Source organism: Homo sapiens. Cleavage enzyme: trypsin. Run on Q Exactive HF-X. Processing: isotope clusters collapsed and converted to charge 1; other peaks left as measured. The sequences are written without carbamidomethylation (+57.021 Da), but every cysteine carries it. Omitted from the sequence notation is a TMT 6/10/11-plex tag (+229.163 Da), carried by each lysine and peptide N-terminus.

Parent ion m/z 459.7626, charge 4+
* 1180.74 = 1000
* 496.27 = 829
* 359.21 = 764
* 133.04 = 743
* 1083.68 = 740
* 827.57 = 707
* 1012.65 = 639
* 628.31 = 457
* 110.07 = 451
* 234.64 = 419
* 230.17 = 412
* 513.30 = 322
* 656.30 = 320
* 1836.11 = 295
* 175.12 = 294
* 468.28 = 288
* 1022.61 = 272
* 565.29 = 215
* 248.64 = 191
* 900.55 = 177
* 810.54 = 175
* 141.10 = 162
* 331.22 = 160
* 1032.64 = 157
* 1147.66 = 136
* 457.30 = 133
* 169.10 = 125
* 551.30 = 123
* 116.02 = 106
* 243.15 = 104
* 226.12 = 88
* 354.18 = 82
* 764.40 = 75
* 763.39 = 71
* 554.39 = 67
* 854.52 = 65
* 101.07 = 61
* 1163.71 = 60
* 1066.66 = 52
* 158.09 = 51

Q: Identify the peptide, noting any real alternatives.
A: EHCPAGQPVKVR
Reliability: firm

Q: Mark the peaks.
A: 101.07 imm. Q, 110.07 imm. H, 133.04 imm. C(cam), 141.10 internal PA-CO, 158.09 y1-NH3+, 169.10 internal PA, 175.12 y1+, 226.12 internal QP, 230.17 whole tag, 248.64 b2++, 331.22 a1+, 354.18 internal PAGQ, 359.21 b1+, 468.28 a2+, 496.27 b2+, 554.39 internal PVK, 628.31 a3+, 656.30 b3+, 810.54 y5-NH3+, 827.57 y5+, 1012.65 y7+, 1066.66 y8-NH3+, 1083.68 y8+, 1163.71 y9-NH3+, 1180.74 y9+

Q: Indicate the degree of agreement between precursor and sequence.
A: Since the calculated m/z is 459.7633, the error works out to -1.6 ppm.

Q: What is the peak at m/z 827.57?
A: The signal at m/z 827.57 is annotated y5+: the last 5 residues (PVKVR), charge 1+.